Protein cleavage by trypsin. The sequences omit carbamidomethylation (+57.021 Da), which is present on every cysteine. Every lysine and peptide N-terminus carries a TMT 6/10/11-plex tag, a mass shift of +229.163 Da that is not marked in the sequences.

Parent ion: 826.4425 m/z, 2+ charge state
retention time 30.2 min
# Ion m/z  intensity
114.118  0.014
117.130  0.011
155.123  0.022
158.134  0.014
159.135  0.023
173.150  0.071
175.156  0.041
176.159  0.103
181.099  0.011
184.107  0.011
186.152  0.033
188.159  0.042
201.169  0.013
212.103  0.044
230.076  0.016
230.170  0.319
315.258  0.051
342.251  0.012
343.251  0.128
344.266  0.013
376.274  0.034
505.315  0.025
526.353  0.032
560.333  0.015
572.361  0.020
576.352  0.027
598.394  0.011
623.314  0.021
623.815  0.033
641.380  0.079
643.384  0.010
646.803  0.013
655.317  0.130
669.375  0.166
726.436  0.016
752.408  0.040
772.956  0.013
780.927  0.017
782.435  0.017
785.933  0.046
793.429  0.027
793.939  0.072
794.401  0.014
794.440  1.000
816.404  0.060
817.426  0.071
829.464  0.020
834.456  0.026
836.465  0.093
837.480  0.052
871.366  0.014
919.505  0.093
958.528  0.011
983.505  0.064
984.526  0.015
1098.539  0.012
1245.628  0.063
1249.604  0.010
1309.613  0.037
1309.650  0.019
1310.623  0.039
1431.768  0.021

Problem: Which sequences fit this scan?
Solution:
1. LPNDM(ox)PYAEK (99%)

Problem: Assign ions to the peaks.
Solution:
y1 376.27
y2 505.32
y3 576.35
y5 836.47
y6 983.51
y7 1098.54
y9 1309.61
y9++ 655.32
b1 343.25
b4 669.38
b5 816.40
y6-CH4SO 919.51
y9-CH4SO 1245.63
y9-CH4SO++ 623.31
y9-NH3++ 646.80
b5-CH4SO 752.41
a1 315.26
a3 526.35
a4 641.38
parent-CH4SO++ 794.44
parent-H2O++ 817.43
cleaved tag 230.17
y9 iso1 1310.62

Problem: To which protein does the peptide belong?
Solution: ABC transporter domain-containing protein (HaLaN_15859, A0A699ZB92, Haematococcus lacustris), residues 71 to 80 (shared; other genes: 1).